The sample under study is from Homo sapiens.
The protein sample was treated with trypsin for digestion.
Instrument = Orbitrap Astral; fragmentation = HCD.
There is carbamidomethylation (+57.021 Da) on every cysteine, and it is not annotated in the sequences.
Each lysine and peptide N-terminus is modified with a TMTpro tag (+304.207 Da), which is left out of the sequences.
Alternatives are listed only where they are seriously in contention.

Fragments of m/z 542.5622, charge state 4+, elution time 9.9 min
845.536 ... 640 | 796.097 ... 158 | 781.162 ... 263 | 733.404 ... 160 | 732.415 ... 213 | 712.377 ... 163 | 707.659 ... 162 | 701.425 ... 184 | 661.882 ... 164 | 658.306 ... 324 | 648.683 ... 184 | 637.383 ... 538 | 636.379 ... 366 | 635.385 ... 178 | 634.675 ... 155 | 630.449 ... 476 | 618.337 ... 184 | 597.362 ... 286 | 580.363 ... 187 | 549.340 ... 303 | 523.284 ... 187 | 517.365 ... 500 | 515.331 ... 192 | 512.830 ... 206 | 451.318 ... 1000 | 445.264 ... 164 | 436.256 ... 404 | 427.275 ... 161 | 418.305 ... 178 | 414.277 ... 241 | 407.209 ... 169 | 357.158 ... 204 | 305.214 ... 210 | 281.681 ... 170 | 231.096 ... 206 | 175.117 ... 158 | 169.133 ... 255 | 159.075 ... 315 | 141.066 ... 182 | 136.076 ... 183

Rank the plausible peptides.
- IVLTNPVCTEVGEK: 0.99

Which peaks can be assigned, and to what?
y1 451.318, y2 580.363, y3 637.383, b2 517.365, b3 630.449, b5 845.536, y2-H2O^2 281.681, internal PVC 357.158, tag ion 305.214

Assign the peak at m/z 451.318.
The peak at m/z 451.318 comes from y1, that is, the last residue (K), charge 1+.

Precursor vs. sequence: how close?
Error in ppm: -0.8 (calculated m/z 542.5627).